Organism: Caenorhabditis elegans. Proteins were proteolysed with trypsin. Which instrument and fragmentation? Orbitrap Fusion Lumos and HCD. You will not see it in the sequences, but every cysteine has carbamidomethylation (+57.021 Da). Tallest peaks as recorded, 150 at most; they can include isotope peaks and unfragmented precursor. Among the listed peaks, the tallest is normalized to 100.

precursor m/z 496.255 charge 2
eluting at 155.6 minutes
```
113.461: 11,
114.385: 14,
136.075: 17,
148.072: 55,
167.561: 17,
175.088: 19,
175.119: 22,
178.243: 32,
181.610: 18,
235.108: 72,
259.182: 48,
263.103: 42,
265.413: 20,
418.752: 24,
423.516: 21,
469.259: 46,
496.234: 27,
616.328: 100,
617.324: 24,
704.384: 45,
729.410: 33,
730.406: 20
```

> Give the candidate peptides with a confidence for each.
#1 DFIFFFR	almost certain, 98%

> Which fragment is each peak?
175.119 y1, 235.108 a2, 263.103 b2, 469.259 y3, 616.328 y4, 729.410 y5, 730.406 y5 isotope

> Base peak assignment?
The ion at m/z 616.328 is y4, corresponding to the last 4 residues (FFFR), charge 1+.